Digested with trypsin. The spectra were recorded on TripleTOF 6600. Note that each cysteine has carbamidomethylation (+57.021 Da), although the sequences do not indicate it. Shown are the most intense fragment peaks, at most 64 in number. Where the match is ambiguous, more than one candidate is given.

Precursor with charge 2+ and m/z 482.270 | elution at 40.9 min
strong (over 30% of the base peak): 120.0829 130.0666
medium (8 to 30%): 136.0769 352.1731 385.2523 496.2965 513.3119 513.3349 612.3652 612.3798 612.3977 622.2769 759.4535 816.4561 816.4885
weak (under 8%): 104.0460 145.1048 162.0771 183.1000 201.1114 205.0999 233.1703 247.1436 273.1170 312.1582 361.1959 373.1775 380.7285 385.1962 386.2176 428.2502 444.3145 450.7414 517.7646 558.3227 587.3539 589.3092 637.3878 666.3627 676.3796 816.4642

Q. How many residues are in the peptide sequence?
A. Number of residues: 8.

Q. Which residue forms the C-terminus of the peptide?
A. Arginine (R).

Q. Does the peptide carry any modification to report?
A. The answer is no.

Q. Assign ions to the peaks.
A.
y3 385.2523
y4 513.3119
y5 612.3798
y6 759.4535
y7 816.4642
b2 205.0999
b3 352.1731
y4-NH3 496.2965
int FV 247.1436
immonium F 120.0829

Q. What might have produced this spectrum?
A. FGFVQPLR (0.90)